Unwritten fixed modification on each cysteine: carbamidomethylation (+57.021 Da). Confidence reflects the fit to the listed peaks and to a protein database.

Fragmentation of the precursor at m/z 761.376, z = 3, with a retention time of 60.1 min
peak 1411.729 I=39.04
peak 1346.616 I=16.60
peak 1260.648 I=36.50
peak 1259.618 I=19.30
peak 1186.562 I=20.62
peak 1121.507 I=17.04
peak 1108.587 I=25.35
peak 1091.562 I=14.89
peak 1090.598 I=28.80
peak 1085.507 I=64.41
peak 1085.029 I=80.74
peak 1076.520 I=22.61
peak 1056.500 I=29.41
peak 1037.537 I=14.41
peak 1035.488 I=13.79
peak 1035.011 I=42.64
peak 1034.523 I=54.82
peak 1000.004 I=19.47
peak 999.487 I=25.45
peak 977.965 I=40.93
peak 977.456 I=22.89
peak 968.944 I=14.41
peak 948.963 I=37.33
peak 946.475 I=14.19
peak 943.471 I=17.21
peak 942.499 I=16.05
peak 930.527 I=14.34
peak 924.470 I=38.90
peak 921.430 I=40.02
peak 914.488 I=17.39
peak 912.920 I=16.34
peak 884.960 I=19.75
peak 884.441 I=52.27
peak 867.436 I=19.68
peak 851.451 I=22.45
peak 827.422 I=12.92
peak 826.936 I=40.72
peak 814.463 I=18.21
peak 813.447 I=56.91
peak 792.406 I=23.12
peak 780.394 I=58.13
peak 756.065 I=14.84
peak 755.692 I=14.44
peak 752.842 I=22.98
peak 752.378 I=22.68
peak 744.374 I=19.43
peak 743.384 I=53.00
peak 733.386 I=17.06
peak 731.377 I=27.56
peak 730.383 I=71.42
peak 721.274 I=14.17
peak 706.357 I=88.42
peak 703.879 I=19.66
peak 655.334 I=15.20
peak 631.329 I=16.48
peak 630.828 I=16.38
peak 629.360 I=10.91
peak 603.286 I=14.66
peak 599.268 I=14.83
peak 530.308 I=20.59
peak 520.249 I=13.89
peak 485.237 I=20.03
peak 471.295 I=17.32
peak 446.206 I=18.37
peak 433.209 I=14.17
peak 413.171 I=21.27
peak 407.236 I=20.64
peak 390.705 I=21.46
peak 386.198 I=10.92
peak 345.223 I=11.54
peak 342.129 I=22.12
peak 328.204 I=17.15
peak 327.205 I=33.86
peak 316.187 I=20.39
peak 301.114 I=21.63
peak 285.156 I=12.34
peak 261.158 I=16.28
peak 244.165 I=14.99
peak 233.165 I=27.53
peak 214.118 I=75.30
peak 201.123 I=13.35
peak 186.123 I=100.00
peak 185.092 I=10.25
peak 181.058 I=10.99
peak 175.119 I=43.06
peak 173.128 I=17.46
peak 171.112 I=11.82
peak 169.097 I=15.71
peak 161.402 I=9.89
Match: IGNTEDGALPKEDEPSVGQVAR
Posterior probability: 99%
PTMs: none | Calculated monoisotopic mass: 2281.1186 Da | Explained intensity: 30% | Bond coverage: 13 of 21 | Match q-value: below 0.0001 | Measured neutral mass: 2281.106 Da | Stretches of unproven order: G7-L9, P10-K11, E12-D13, P15-V17, G18-Q19, V20-A21
Peak labels: b2 at 171.112; y1 at 175.119; b3 at 285.156; y3-NH3 at 328.204; internal-DEP at 342.129; y3 at 345.223; b4 at 386.198; y8²⁺ at 407.236; y5 at 530.308; internal-PKEDE at 599.268; y13²⁺ at 706.357; precursor-NH3³⁺ at 755.692; y8 at 813.447; y16²⁺ at 826.936; y17²⁺ at 884.441; y9 at 942.499; y18²⁺ at 948.963; y19²⁺ at 999.487; y20²⁺ at 1056.500; y21-NH3²⁺ at 1076.520; y21²⁺ at 1085.029; y11 at 1186.562; y13 at 1411.729

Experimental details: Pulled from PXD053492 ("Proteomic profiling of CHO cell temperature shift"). The sample comes from Cricetulus griseus. Sample conditions: strain: CHO-K1 (monoclonal antibody producing); material: cells; medium: SFM-II; treatment: temperature shift to 31 °C. The sample was digested using trypsin. MS2 spectra: HCD, acquired on Orbitrap Eclipse.